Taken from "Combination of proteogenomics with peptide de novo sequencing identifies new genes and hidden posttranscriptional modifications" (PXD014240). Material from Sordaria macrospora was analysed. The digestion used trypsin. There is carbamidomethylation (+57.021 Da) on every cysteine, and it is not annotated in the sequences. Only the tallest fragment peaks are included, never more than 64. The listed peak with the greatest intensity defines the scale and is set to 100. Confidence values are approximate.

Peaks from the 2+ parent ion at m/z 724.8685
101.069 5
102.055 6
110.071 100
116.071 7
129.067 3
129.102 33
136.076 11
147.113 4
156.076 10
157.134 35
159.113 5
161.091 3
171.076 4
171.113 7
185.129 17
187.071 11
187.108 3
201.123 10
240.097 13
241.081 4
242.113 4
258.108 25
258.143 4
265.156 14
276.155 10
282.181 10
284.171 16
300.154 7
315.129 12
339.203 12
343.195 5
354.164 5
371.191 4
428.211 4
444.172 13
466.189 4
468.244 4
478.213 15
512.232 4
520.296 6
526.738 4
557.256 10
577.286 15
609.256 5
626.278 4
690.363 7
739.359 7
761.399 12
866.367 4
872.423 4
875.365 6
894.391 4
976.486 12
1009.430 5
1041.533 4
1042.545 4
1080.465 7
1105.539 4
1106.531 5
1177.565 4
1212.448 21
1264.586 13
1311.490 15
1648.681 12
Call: AISSNSQAIVSDEK (confidence 0.99)
Mods: none
Formula: C59H101N17O25
Error: +4.8 ppm
Backbone bonds with an ion: 9 of 13
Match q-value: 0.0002
Species: Sordaria macrospora
Neutral mass: 1447.722 Da
Interpreted peaks:
| m/z | ion |
|---|---|
| 101.069 | immonium Q |
| 102.055 | immonium E |
| 129.102 | y1-H2O |
| 147.113 | y1 |
| 157.134 | a2 |
| 185.129 | b2 |
| 258.143 | y2-H2O |
| 276.155 | y2 |
| 478.213 | y4 |
| 577.286 | y5 |
| 690.363 | y6 |
| 761.399 | y7 |
| 872.423 | y8-NH3 |
| 976.486 | y9 |
| 1041.533 | b11-NH3 |
| 1042.545 | b11-NH3+i |
| 1177.565 | y11 |
| 1264.586 | y12 |